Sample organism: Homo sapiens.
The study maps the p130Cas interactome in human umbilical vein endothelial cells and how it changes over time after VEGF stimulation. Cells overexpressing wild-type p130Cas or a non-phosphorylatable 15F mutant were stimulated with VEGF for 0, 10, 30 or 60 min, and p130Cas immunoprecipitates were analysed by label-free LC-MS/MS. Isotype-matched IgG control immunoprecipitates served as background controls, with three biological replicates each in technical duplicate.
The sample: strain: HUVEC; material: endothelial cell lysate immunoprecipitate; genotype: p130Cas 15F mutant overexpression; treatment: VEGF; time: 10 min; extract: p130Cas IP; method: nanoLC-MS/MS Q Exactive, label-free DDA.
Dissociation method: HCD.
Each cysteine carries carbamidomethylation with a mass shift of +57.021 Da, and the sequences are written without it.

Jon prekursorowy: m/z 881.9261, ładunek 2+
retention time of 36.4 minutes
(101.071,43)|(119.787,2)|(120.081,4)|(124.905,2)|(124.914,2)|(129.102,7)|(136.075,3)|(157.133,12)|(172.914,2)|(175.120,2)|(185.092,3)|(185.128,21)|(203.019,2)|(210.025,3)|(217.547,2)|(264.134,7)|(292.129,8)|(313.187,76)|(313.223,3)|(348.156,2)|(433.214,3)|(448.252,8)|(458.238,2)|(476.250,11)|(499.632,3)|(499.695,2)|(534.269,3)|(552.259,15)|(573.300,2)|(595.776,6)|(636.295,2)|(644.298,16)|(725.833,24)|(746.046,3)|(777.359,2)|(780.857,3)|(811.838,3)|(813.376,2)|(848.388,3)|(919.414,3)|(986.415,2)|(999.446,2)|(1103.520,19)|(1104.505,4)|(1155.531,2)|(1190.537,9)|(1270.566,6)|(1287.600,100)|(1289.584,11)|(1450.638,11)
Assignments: 101.07 (immonium Q) | 136.08 (immonium Y) | 157.13 (a2) | 175.12 (y1) | 185.09 (int(PS)) | 185.13 (b2) | 264.13 (int(QY-CO)) | 292.13 (int(QY)) | 313.19 (b3) | 348.16 (int(YPS)) | 448.25 (a4) | 458.24 (b4-H2O) | 476.25 (b4) | 534.27 (y4) | 552.26 (y10 2+) | 573.30 (b5) | 595.78 (y11 2+) | 644.30 (y12 2+) | 725.83 (y13 2+) | 777.36 (y6) | 780.86 (y14-H2O 2+) | 848.39 (y7) | 919.41 (y8) | 1103.52 (y10) | 1190.54 (y11) | 1270.57 (y12-NH3) | 1287.60 (y12) | 1450.64 (y13)
Shortlist:
1) ALQYPSPSAAQDMVER (99%)
Modified residues: none; Elemental formula: C75H119N21O26S; Calculated mass: 1761.8356 Da; Precursor mass error: +1.2 ppm; Matched intensity: 86%; Bonds covered: 10 of 15; Protein: Breast cancer anti-estrogen resistance protein 1 (BCAR1, P56945); Protein positions: 834-849; Organism: Homo sapiens; Residues the ladder does not order: A1-L2, P7-S8, Q11-D12, M13-E15